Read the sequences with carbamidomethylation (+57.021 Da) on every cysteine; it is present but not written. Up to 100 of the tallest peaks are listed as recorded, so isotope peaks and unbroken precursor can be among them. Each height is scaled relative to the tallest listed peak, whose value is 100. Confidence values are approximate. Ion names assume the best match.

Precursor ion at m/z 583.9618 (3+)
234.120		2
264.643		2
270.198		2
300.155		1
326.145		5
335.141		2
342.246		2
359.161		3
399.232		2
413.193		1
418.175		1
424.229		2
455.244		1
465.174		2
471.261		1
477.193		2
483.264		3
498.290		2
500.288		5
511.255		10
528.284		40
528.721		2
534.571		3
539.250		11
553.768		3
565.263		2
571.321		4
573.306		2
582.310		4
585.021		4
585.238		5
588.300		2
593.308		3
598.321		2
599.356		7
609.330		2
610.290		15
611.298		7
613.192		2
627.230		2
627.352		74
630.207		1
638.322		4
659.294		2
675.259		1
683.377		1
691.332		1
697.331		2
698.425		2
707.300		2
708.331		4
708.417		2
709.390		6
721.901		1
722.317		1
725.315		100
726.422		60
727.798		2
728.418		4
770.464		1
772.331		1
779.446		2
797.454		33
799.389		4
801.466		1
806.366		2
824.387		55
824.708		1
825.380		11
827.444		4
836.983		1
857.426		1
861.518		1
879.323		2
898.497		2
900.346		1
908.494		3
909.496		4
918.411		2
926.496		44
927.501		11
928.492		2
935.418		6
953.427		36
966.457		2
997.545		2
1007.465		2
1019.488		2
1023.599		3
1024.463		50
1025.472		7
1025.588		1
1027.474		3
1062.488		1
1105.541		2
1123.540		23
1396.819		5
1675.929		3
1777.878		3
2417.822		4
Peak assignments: y3 at 424.229 | y4 at 539.250 | y5 at 610.290 | y6 at 725.315 | y7 at 824.387 | y8 at 953.427 | y9 at 1024.463 | y10 at 1123.540 | b5 at 528.284 | b5^2 at 264.643 | b6 at 627.352 | b7 at 726.422 | b8 at 797.454 | b8^2 at 399.232 | b9 at 926.496 | b10 at 1025.588 | y6-H2O at 707.300 | y7-H2O at 806.366 | y8-H2O at 935.418 | y10-H2O at 1105.541 | y10-NH3^2 at 553.768 | b5-NH3 at 511.255 | b6-H2O at 609.330 | b7-H2O at 708.417 | b7-NH3 at 709.390 | b8-H2O at 779.446 | b9-H2O at 908.494 | b9-NH3^2 at 455.244 | a5 at 500.288 | a6 at 599.356 | a7 at 698.425 | int. VAE at 300.155 | y5 iso1 at 611.298 | b9 iso1 at 927.501 | y9 iso1 at 1025.472
Possible peptides:
  KADNVVVAEVDADNYK [very strong, 99%]
PTMs: none
Molecular formula: C75H120N20O28
Precursor mass error: +3.1 ppm
Intensity explained: 80%
Backbone bonds with an ion: 9 of 15
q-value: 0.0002

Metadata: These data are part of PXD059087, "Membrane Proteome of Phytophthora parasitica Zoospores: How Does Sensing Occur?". Organism(s): Phytophthora nicotianae. Experimental condition: material: zoospore flagella membrane fraction; time: zoospore stage; medium: V8 liquid medium, then 2% water agar for 7 days, zoospores released in water; extract: membrane-enriched (Mem-PER), SDS-PAGE gel band in-gel tryptic digest. Digested with trypsin. Instrument for these spectra: timsTOF Pro.